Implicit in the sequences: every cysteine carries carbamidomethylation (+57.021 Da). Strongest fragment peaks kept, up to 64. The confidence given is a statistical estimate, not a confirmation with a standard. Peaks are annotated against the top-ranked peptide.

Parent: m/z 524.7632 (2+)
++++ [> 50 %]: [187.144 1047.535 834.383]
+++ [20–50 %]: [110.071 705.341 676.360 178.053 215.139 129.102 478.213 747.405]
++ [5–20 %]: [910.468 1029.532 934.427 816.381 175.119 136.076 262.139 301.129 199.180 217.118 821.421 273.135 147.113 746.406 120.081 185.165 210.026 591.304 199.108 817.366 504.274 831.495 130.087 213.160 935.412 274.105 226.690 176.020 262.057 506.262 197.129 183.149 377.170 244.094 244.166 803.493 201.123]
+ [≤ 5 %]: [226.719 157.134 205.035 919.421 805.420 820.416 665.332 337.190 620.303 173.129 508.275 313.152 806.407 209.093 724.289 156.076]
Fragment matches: y1+ +K 147.113, y2+ +D 262.139, y3+ +D 377.170, y4+ +T 478.213, y5+ +I 591.304, y6+ +N 705.341, y7+ +E 834.383, b2+ +TL 215.139, y1-H2O+ 129.102, y1-NH3+ 130.087, y7-H2O+ 816.381, y7-NH3+ 817.366, b2-H2O+ 197.129, a2+ 187.144
Proposed peptide: TLENITDDK (confident, 99%)
Precursor error: +3.3 ppm
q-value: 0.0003
Protein: OTU domain-containing protein 4 (OTUD4, Q01804)
Taxon: Homo sapiens
Termini: one end was not made by the enzyme
Residues whose order the peaks leave open: T1-L2

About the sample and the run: The sample is from Homo sapiens. The sample: material: cell lysate immunoprecipitate; genotype: USP20-Flag overexpression; treatment: anti-Flag (USP20-Flag) pull-down. Protease used: trypsin. MS instrument: Orbitrap Exploris 480. Where isotope peaks gave a fragment's charge, it was converted to its singly charged m/z.